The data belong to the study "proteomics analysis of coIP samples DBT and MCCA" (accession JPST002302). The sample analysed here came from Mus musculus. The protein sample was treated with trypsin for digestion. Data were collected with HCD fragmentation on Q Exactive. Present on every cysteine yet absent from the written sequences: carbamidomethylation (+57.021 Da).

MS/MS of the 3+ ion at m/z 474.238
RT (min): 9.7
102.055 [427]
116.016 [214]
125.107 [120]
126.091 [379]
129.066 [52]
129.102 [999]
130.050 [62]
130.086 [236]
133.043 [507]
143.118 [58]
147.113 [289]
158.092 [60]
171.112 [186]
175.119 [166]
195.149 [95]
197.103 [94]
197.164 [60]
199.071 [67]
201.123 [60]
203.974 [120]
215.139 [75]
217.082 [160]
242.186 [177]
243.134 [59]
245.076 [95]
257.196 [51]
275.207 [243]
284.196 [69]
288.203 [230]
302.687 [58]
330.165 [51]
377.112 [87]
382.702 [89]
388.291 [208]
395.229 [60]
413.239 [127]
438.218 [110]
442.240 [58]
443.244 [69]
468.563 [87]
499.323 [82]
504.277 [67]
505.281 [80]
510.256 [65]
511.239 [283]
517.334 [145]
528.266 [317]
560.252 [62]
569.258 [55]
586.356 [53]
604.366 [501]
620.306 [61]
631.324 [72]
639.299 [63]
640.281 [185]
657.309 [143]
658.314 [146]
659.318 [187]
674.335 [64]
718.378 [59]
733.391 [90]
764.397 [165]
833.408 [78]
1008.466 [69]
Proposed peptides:
#1 (+42.01)-KLEDECSELKK 99%
Modifications: acetylation on the N-terminus; Elemental formula: C59H101N15O23S; Calculated monoisotopic mass: 1419.6915 Da; Observed mass: 1419.692 Da; Stretches of unproven order: none
Labelled peaks: y1-H2O (129.102) | immonium C(cam) (133.043) | y5 (604.366) | immonium E (102.055) | b4 (528.266) | y1 (147.113) | b4-NH3 (511.239) | y2 (275.207) | y1-NH3 (130.086) | y3 (388.291) | b1 (171.112) | b5-NH3 (640.281) | int(LK) (242.186) | y6 (764.397) | int(SE) (217.082) | y4 (517.334) | b5 (657.309) | b3 (413.239) | y7-H2O 2+ (438.218) | int(ED) (245.076) | y6 2+ (382.702) | parent-NH3 3+ (468.563) | int(ECS) (377.112) | y4-H2O (499.323) | int(LE-CO) (215.139) | b2 (284.196) | y8 (1008.466) | int(SE-H2O) (199.071) | b4-H2O (510.256) | b5-H2O (639.299) | y9-H2O 2+ (560.252) | b3-H2O (395.229) | int(LE) (243.134) | y5 2+ (302.687) | a1 (143.118) | y9 2+ (569.258) | y5-H2O (586.356) | int(SEL) (330.165) | y2-H2O (257.196)